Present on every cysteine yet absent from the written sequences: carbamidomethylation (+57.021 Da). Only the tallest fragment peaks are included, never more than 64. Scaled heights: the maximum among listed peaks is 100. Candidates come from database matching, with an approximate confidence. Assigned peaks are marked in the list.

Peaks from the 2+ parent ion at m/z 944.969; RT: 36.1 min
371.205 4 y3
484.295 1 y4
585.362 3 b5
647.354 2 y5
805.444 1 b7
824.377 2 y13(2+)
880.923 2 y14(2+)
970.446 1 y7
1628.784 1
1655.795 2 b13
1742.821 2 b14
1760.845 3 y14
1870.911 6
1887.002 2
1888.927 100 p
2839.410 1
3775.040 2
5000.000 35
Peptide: KITELGYNCYYIHSK
P(correct): 90%
Mods: only the fixed ones | Matched intensity: 72% | Cleavages seen: 10 of 14 | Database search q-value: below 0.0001 | Measured neutral mass: 1887.923 Da

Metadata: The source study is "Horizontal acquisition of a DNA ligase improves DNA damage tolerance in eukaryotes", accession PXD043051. The sample derives from Adineta vaga. Recorded for this sample: material: whole animal soluble protein extract. Proteolytic enzyme: trypsin. MS instrument: timsTOF Pro.